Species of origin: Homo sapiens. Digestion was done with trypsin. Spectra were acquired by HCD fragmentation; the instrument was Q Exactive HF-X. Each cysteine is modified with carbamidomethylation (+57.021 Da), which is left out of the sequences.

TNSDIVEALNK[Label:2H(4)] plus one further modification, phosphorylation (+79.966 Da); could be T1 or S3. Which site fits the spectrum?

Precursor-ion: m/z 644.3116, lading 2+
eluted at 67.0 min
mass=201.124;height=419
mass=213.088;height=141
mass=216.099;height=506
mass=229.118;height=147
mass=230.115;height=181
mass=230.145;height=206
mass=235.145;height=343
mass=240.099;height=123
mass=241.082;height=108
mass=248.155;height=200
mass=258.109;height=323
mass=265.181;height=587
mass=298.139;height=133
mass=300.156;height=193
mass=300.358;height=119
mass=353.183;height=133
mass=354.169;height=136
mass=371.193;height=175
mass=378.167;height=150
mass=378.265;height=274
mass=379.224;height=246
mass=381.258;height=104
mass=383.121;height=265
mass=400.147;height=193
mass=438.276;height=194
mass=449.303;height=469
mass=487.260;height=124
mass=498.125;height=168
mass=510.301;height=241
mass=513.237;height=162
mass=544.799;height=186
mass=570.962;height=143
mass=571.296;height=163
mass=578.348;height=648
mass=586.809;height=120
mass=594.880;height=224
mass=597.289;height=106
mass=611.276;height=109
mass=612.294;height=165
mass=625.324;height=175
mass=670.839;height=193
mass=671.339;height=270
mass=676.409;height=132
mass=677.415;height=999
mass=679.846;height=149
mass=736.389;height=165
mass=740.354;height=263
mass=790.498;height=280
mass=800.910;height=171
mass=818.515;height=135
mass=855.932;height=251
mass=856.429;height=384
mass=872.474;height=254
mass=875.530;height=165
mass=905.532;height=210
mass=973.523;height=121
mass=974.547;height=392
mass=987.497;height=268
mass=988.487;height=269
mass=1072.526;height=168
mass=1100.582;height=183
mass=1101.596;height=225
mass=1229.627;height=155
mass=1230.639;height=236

For b2 at 216.099 and y9 at 1072.526, S3 gives a match and placement on T1 gives none. So it is S3: TNS[Phospho]DIVEALNK[Label:2H(4)].

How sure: almost certain
Fragment ions: 216.099 (b2), 248.155 (y2-NH3), 265.181 (y2), 300.156 (internal VEA), 378.265 (y3), 400.147 (b4-H3PO4), 449.303 (y4), 498.125 (b4), 513.237 (b5-H3PO4), 544.799 (y10-H3PO4++), 578.348 (y5), 612.294 (b6-H3PO4), 677.415 (y6), 790.498 (y7), 905.532 (y8), 974.547 (y9-H3PO4), 1072.526 (y9)